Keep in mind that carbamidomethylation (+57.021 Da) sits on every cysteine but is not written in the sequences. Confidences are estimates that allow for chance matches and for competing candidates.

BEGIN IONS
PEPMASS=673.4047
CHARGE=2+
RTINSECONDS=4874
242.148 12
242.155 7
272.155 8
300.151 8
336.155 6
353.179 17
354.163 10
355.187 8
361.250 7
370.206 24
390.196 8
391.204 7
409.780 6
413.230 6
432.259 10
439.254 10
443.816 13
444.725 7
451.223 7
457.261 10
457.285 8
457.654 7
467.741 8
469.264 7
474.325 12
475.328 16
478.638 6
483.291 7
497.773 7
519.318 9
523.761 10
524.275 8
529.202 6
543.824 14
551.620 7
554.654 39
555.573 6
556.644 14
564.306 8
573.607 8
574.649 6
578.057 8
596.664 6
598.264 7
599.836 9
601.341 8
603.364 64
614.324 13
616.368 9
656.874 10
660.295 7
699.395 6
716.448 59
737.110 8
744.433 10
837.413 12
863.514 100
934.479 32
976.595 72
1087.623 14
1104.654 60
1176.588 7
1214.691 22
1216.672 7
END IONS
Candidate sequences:
1) LQQLFIELTLK	50%
2) LQQIFIELTLK	50%
The sequence fits with Ile and with Leu.
Observed mass: 1344.795 Da
Peaks accounted for under the best match: 242.15 (b2); 353.18 (b3-NH3); 370.21 (b3); 390.20 (internal FIE); 432.26 (y7++); 457.26 (internal IELT); 474.33 (y4); 483.29 (b4); 543.82 (y9-H2O++); 603.36 (y5); 716.45 (y6); 863.51 (y7); 976.60 (y8); 1087.62 (y9-NH3); 1104.65 (y9); 1214.69 (y10-H2O)

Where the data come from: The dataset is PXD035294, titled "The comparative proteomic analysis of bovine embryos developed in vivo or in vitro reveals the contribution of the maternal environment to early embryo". Biological source: Bos taurus. enzyme=trypsin. Run on timsTOF.